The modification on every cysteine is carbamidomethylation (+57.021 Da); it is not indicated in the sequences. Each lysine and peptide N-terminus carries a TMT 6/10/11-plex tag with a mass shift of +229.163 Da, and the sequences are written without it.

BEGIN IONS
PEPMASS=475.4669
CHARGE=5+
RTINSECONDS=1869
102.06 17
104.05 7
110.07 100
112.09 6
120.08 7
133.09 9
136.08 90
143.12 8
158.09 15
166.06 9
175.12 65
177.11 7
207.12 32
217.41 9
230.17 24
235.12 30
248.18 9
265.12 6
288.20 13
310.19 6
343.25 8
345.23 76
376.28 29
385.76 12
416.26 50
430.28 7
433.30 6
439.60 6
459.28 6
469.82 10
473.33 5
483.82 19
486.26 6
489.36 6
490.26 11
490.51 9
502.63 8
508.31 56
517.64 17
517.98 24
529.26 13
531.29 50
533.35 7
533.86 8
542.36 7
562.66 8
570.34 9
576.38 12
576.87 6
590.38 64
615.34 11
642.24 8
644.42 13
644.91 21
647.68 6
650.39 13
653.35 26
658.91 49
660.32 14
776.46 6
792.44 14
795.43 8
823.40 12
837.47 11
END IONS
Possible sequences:
1. LSALRPVVNHPHYEDAGLR (confidence 99%)
Molecular formula: C103[13C]4H170N31[15N]O29; Calculated monoisotopic mass: 2372.2916 Da; Explained intensity: 71%; Backbone bonds with an ion: 14 of 18; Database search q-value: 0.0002; Residues the ladder does not order: A3-R5, P6-V7, P11-H12
Annotated peaks: 102.06 (immonium E), 110.07 (immonium H), 112.09 (immonium R-NH3), 136.08 (immonium Y), 158.09 (y1-NH3), 175.12 (y1), 207.12 (HP-CO internal), 230.17 (whole tag), 235.12 (HP internal), 288.20 (y2), 343.25 (b1), 345.23 (y3), 385.76 (b5^2), 416.26 (y4), 430.28 (b2), 439.60 (b10^3), 473.33 (a3), 483.82 (b7^2), 517.64 (b12^3), 517.98 (b12^3 M+1), 529.26 (y9^2), 531.29 (y5), 533.35 (b8^2), 533.86 (b8^2 M+1), 590.38 (b9^2), 650.39 (b10-NH3^2), 653.35 (b15^3), 658.91 (b10^2), 660.32 (y6), 823.40 (y7)

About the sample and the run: The sample originates from Rattus norvegicus. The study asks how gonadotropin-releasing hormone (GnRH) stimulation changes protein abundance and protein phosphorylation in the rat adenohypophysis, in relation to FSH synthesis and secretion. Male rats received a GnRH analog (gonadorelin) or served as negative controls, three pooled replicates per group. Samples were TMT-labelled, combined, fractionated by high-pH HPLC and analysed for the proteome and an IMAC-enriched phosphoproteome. The sample: material: adenohypophysis; multiplexed conditions: negative control and GnRH (gonadorelin) treated. Protease used: trypsin. Tandem mass spectra were obtained on Q Exactive HF by means of HCD fragmentation.